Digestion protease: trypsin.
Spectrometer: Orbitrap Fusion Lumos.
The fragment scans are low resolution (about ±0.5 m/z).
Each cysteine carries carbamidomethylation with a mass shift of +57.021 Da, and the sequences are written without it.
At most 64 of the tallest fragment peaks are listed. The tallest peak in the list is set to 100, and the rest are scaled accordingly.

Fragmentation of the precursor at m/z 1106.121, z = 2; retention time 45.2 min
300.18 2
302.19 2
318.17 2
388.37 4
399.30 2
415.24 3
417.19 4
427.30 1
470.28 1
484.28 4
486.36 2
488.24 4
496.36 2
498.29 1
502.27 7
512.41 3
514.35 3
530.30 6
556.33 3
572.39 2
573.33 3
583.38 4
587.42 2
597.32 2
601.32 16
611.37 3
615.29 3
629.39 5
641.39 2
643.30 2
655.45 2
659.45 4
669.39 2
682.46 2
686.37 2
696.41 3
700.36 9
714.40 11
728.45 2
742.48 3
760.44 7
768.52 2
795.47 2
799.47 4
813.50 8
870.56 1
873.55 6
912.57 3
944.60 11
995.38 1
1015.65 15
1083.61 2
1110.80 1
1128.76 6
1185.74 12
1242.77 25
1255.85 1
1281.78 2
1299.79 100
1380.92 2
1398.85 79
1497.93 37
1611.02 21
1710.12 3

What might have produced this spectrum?
AIDSDVLVVGGGLAAITSAIAAAR (secure, 99%)

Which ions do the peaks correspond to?
388.37 (y4+) | 572.39 (y6+) | 659.45 (y7+) | 760.44 (y8+) | 873.55 (y9+) | 944.60 (y10+) | 1015.65 (y11+) | 1128.76 (y12+) | 1185.74 (y13+) | 1242.77 (y14+) | 1299.79 (y15+) | 1398.85 (y16+) | 700.36 (y16++) | 1497.93 (y17+) | 1611.02 (y18+) | 1710.12 (y19+) | 502.27 (b5+) | 601.32 (b6+) | 714.40 (b7+) | 813.50 (b8+) | 912.57 (b9+) | 1083.61 (b12+) | 742.48 (y8-H2O+) | 1281.78 (y15-H2O+) | 484.28 (b5-H2O+) | 583.38 (b6-H2O+) | 696.41 (b7-H2O+) | 795.47 (b8-H2O+) | 573.33 (a6+) | 686.37 (a7+)

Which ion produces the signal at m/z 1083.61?
The identity of the m/z 1083.61 peak is b12+: the first 12 residues (AIDSDVLVVGGG), charge 1+.